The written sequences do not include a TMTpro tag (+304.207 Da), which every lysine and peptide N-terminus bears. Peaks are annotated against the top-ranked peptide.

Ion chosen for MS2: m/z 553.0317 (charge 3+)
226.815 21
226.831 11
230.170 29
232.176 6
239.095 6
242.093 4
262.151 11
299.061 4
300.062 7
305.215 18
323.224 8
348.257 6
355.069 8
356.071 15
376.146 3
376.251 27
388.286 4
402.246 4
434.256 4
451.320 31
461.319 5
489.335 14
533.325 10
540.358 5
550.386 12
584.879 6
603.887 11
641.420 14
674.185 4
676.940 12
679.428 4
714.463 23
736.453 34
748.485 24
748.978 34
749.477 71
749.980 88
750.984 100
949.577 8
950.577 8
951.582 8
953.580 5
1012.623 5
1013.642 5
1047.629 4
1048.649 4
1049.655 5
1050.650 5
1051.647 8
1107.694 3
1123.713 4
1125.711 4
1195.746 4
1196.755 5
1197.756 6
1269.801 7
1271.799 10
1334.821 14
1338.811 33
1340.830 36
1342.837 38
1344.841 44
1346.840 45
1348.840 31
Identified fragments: 736.453 y4; 451.320 y1; 376.251 b1; 305.215 cleaved tag; 641.420 y6 2+; 489.335 b2; 550.386 y2; 603.887 b6 2+; 584.879 y5 2+; 348.257 a1; 461.319 b3 2+; 679.428 y3; 1107.694 b5
Potential peptides: {"ALKGEVK": 0.99}
Chemical formula: C57[13C]21H136N12[15N]6O19 | Monoisotopic mass: 1656.0756 Da | Precursor error: -1.4 ppm | Matched intensity: 18% | Bonds covered: 6 of 6 | Source protein: DNA recombination protein rmuC (Bd0545, Q6MQC9) | Residues: 162-168 | Observed mass: 1656.073 Da | Residues the ladder does not order: none

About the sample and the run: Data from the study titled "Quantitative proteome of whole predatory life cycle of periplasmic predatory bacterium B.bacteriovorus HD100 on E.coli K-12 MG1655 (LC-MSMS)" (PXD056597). The sample was sourced from Bdellovibrio bacteriovorus HD100. Sample conditions: strain: HD100 and K-12 MG1655; material: cell pellet; genotype: wild type; medium: Ca/HEPES buffer. Enzymatic digestion was performed using trypsin. Mass spectrometer used: Orbitrap Fusion Lumos.